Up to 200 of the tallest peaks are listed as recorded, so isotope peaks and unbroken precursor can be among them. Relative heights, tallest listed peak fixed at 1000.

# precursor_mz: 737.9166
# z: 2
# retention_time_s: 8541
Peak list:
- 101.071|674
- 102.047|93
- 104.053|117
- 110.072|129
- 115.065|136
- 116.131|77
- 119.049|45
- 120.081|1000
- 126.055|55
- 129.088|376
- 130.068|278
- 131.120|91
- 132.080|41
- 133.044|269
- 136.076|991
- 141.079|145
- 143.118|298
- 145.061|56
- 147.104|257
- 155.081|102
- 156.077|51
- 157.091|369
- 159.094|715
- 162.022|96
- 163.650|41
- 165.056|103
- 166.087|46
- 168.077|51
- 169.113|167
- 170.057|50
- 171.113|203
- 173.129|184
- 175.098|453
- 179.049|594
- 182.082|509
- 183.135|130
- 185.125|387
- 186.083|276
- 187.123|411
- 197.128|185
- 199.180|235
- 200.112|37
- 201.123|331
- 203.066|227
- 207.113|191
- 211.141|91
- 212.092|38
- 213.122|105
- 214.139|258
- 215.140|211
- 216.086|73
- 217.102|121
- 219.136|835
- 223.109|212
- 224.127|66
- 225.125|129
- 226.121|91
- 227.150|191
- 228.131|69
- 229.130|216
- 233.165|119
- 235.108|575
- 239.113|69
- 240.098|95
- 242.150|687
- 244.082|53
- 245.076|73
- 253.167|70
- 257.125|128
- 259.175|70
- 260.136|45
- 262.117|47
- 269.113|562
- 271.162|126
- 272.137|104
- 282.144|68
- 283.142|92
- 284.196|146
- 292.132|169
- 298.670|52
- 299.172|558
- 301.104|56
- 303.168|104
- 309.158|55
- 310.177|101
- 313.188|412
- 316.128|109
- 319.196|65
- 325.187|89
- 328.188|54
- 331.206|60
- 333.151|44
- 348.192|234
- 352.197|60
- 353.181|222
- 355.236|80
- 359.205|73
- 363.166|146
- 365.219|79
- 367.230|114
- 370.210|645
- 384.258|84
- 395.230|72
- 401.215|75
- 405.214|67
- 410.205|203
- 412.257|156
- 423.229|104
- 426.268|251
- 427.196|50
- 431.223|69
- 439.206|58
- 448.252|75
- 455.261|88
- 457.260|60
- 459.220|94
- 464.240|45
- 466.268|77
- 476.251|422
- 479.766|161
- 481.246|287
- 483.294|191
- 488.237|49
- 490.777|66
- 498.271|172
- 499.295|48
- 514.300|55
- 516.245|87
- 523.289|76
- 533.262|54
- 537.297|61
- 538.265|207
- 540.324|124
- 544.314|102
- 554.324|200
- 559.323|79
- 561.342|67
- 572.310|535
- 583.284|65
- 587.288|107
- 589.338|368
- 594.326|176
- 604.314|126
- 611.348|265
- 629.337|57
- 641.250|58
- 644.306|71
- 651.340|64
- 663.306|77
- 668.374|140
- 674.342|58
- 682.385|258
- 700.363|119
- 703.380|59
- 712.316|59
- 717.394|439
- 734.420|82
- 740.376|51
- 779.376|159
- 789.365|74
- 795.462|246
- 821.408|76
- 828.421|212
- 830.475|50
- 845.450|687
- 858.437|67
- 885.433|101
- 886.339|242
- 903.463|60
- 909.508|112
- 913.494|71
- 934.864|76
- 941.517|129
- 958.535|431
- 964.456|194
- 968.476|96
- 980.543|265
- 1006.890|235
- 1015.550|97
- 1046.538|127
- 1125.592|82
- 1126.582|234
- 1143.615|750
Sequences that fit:
* YALQLQQIQGLIS [firm]
Mods: none
Chemical formula: C67H111N17O20
Explained intensity: 33%
Bond coverage: 9 of 12
Protein match: Keratin, type I cytoskeletal 13 (KRT13, P13646)
Protein positions: 356-368
Observed mass: 1473.819 Da
Residues the ladder does not order: Y1-A2, Q9-G10, I12-S13
Peak annotations: {"219.136": "y2", "235.108": "b2", "348.192": "b3", "476.251": "b4", "589.338": "b5", "717.394": "b6", "845.450": "b7", "958.535": "b8", "1143.615": "b10", "201.123": "y2-H2O", "459.220": "b4-NH3", "572.310": "b5-NH3", "700.363": "b6-NH3", "828.421": "b7-NH3", "941.517": "b8-NH3", "1126.582": "b10-NH3", "207.113": "a2", "561.342": "a5", "284.196": "internal GLI", "299.172": "internal IQG", "313.188": "internal ALQ", "355.236": "internal LQL", "370.210": "internal QLQ", "412.257": "internal IQGL", "426.268": "internal ALQL", "483.294": "internal LQLQ", "498.271": "internal QLQQ", "101.071": "Imm-Q", "136.076": "Imm-Y"}

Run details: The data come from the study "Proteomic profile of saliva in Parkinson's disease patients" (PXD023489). Taxonomy: Homo sapiens. The digesting enzyme was trypsin. The measurements were made on Q Exactive.